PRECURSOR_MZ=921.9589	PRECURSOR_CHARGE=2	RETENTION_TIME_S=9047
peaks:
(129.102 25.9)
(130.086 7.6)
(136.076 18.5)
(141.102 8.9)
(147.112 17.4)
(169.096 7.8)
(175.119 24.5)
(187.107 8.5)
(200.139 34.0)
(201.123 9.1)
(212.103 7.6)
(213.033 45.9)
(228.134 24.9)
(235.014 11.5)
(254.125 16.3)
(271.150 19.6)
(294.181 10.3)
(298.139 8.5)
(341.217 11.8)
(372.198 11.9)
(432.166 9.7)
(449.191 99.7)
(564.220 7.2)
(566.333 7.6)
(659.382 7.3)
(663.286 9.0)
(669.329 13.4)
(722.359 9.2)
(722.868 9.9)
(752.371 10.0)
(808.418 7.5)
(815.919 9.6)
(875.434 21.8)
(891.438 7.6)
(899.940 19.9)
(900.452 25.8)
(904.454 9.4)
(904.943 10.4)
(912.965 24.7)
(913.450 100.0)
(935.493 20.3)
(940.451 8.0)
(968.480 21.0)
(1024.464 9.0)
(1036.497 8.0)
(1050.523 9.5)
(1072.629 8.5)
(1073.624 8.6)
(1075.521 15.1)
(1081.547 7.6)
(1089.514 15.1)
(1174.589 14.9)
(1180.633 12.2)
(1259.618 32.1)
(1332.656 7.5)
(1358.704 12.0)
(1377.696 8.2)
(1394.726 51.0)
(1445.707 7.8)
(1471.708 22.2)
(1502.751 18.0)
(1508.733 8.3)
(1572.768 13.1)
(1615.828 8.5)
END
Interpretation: NRTPAEVAELVVDNC[Carbamidomethyl]R
Estimated confidence: confident
Modified residues: carbamidomethylation on C15
Precursor mass error: -1.2 ppm
Matched intensity: 50%
From protein: Acidic leucine-rich nuclear phosphoprotein 32 family member E (anp32e, Q6NUW5)
Protein positions: 13-28
Organism: Danio rerio
Measured neutral mass: 1841.903 Da
Peak assignments: 913.450 = precursor-NH3++, 449.191 = y3, 1394.726 = b13, 912.965 = precursor-H2O++, 175.119 = y1, 1471.708 = y13, 875.434 = y7, 968.480 = b9, 271.150 = b2, 254.125 = b2-NH3, 1075.521 = y9, 1174.589 = y10, 669.329 = b6, 1572.768 = y14, 1180.633 = b11, 372.198 = b3, 432.166 = y3-NH3, 663.286 = y5, 141.102 = int(PA-CO), 298.139 = int(PAE), 1377.696 = b13-NH3, 169.096 = int(PA), 1081.547 = b10, 564.220 = y4

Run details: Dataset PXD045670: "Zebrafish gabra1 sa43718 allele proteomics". Sample origin: Danio rerio. Proteomics of whole brain homogenates from zebrafish larvae carrying the gabra1 sa43718 nonsense allele compared with wildtype siblings. Pools of nine brains per genotype with two biological replicates were analysed to find proteins with abnormal expression after loss of gabra1 function. Recorded for this sample: material: whole brain homogenate. Digestion was done with trypsin. Recorded on Q Exactive.